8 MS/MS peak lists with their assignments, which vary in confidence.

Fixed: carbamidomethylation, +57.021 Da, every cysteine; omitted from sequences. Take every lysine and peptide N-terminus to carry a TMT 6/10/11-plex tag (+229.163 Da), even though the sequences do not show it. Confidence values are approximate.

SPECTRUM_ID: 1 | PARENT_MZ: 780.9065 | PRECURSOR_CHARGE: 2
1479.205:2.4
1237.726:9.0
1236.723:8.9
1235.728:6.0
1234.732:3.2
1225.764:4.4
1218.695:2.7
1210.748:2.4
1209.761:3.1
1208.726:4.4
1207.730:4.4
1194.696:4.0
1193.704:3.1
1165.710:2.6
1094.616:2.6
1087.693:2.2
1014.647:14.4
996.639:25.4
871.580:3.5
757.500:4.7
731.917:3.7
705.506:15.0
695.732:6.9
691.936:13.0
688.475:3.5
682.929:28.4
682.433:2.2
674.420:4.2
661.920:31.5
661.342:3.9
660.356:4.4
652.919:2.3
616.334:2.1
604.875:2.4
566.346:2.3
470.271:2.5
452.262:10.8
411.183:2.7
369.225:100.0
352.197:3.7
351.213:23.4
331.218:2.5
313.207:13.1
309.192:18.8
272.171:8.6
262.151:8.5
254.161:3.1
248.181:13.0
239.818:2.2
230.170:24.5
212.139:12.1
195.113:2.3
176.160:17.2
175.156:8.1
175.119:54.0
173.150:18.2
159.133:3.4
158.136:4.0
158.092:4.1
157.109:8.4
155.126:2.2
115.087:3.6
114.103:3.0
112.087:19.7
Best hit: TKS(+79.97)RT(+79.97)PPR
Est. probability: 0.98
Residues the ladder does not order: S3-T5
Ions assigned: 369.225 is y3+ | 175.119 is y1+ | 230.170 is intact tag | 351.213 is y3-H2O+ | 112.087 is immonium R-NH3 | 452.262 is y4-H3PO4+ | 272.171 is y2+ | 157.109 is y1-H2O+ | 757.500 is b3-H3PO4+ | 158.092 is y1-NH3+ | 352.197 is y3-NH3+ | 731.917 is parent-H3PO4++ | 688.475 is b2+ | 254.161 is y2-H2O+ | 1094.616 is b5-H3PO4+ | 331.218 is b1+

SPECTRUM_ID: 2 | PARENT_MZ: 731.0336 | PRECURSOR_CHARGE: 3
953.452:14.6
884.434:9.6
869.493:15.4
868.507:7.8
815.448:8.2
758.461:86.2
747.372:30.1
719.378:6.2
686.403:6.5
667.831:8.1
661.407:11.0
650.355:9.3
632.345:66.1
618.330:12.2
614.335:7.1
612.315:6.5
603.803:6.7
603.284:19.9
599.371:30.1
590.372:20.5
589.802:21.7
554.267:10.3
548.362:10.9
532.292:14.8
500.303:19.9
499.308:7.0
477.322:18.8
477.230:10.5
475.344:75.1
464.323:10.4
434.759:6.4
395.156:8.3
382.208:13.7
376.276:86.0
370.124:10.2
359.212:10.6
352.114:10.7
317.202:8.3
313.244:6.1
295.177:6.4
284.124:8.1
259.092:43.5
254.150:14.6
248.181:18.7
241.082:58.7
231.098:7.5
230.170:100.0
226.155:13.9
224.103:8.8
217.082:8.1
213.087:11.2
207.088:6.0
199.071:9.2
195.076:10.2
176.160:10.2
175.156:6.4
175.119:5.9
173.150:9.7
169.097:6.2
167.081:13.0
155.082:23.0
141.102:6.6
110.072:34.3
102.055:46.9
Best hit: unknown

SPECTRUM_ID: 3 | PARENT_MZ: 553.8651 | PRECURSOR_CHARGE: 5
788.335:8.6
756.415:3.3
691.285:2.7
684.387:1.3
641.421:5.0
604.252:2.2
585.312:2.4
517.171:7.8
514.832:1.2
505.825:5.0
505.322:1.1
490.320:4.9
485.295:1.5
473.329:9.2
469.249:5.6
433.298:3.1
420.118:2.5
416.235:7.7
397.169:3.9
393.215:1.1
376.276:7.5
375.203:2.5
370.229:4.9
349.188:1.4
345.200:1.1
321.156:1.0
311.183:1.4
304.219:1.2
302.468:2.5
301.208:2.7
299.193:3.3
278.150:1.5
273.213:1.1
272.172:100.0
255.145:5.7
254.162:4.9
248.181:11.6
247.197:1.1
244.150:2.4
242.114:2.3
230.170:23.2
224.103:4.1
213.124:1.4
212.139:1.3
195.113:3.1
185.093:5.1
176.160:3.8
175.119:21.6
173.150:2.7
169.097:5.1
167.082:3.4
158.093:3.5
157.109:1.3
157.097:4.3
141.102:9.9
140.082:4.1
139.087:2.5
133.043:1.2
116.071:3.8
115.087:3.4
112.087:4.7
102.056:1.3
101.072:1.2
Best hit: no confident match

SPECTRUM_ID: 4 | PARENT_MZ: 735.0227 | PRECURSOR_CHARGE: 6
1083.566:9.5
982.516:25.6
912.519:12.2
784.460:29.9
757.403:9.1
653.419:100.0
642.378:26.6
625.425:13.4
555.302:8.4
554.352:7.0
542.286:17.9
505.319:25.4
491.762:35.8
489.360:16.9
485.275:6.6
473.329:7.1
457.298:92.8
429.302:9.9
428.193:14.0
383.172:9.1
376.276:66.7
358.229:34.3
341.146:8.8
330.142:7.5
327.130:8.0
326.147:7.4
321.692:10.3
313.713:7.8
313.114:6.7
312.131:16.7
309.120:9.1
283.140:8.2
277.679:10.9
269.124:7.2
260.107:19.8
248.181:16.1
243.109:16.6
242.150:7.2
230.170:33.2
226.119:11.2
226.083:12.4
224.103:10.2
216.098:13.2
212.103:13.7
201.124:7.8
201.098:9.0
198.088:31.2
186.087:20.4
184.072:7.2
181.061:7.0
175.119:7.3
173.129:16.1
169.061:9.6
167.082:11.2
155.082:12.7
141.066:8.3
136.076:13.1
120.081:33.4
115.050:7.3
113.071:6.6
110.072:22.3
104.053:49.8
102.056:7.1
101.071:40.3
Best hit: no peptide assigned

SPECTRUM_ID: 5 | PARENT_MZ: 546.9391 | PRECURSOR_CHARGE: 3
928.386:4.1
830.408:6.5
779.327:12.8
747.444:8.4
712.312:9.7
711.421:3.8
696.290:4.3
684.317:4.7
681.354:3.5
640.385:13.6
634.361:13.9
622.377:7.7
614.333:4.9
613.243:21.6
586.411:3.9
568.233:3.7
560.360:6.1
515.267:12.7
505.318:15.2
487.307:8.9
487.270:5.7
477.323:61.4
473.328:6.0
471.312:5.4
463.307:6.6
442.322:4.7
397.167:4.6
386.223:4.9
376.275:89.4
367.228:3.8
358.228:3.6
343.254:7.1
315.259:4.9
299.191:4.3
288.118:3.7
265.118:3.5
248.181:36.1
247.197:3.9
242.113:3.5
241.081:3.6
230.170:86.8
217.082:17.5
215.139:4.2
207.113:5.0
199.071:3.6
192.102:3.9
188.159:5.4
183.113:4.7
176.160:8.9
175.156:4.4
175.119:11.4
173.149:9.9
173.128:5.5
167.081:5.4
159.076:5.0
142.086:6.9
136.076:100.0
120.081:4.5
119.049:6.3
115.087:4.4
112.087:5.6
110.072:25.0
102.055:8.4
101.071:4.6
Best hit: S(+79.97)SEVTDAYTK
Est. probability: 0.85
Next best: SS(+79.97)EVTDAYTK, probability 0.15
The doubt is over which residue is modified.
Residues the ladder does not order: S2-E3, T5-D6
Ions assigned for the leading candidate: 136.076 is immonium Y | 376.275 is y1+ | 230.170 is intact tag | 477.323 is y2+ | 613.243 is b3+ | 217.082 is internal SE | 640.385 is y3+ | 515.267 is b3-H3PO4+ | 712.312 is b4+ | 102.055 is immonium E | 622.377 is y3-H2O+ | 830.408 is b6-H3PO4+ | 386.223 is b2-H3PO4+ | 614.333 is b4-H3PO4+ | 684.317 is a4+ | 397.167 is b1+ | 928.386 is b6+ | 711.421 is y4+ | 288.118 is internal TDA | 199.071 is internal SE-H2O | 265.118 is internal YT

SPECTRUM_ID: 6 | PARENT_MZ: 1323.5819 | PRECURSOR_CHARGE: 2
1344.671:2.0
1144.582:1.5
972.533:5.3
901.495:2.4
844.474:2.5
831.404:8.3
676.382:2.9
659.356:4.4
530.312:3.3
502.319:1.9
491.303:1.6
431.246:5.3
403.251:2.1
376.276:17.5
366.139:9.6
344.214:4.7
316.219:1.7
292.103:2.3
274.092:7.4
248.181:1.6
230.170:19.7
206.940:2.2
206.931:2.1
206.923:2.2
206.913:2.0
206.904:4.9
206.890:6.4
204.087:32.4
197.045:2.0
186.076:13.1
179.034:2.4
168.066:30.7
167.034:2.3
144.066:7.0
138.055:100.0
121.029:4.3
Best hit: no reliable match

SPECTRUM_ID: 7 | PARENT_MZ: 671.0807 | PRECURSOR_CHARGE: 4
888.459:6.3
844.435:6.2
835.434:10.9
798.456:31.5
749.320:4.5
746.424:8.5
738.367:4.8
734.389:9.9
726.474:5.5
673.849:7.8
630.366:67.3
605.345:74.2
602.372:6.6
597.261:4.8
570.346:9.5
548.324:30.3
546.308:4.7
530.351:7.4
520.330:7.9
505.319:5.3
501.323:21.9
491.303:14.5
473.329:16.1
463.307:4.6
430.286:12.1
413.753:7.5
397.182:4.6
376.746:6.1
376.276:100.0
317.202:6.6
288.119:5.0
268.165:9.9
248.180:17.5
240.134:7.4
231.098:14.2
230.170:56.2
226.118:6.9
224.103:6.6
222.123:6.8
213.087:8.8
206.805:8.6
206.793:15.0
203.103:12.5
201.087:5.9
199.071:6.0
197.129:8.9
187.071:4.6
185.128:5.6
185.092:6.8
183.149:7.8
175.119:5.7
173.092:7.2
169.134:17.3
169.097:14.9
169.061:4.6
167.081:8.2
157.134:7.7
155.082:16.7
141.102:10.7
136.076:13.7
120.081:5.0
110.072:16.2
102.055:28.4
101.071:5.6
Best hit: SLAEPATS(+79.97)PGGNAEALATEGGDK
Est. probability: 0.85
Next best: SLAEPAT(+79.97)SPGGNAEALATEGGDK, probability 0.10
The doubt is over which residue is modified.
Residues the ladder does not order: P5-A6, T7-A17
Ions assigned for the leading candidate: 376.276 is y1+ | 605.345 is y4+ | 630.366 is b4+ | 230.170 is intact tag | 798.456 is b6+ | 548.324 is y3+ | 102.055 is immonium E | 501.323 is b3+ | 155.082 is internal PG | 473.329 is a3+ | 169.097 is internal PA | 491.303 is y2+ | 231.098 is internal TE | 203.103 is internal TE-CO | 430.286 is b2+ | 835.434 is y6+ | 141.102 is internal PA-CO | 734.389 is y5+ | 213.087 is internal TE-H2O | 157.134 is internal LA-CO | 173.092 is internal AT | 317.202 is b1+ | 602.372 is a4+ | 888.459 is y7-H2O+ | 201.087 is internal AE | 185.128 is internal LA | 288.119 is internal TEG | 169.061 is internal EG-H2O | 187.071 is internal EG | 397.182 is internal PGGNA

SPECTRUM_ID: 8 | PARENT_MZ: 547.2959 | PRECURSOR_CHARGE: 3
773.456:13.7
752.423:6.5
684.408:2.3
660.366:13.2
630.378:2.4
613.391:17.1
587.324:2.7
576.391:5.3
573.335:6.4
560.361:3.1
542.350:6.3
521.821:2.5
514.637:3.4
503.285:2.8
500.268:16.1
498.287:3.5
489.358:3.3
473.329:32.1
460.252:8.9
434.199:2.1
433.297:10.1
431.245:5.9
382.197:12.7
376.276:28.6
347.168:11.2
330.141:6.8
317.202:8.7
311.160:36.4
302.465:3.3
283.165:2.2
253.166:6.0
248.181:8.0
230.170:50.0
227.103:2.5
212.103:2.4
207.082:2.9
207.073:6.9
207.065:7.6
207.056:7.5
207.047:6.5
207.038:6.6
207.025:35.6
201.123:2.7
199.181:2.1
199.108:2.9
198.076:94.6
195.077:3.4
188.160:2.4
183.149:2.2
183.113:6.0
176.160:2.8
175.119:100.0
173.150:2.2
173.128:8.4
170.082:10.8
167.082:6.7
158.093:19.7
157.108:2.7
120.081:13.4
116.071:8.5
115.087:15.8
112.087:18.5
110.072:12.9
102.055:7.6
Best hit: SNS(+79.97)LRLSLIGDR
Est. probability: 0.98
Residues the ladder does not order: L4-R5, G10-D11
Ions assigned: 175.119 is y1+ | 230.170 is intact tag | 158.093 is y1-NH3+ | 112.087 is immonium R-NH3 | 500.268 is b3-H3PO4+ | 773.456 is y7+ | 660.366 is y6+ | 347.168 is y3+ | 460.252 is y4+ | 317.202 is b1+ | 330.141 is y3-NH3+ | 573.335 is y5+ | 431.245 is b2+ | 514.637 is parent-H3PO4+++ | 157.108 is y1-H2O+ | 521.821 is y9++

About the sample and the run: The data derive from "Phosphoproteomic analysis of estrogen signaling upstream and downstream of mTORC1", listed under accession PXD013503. This sample is of Homo sapiens origin. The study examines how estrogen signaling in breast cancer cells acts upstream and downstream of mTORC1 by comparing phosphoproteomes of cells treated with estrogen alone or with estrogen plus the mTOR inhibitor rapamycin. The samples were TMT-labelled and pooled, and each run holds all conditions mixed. Note that the instrument was Q Exactive.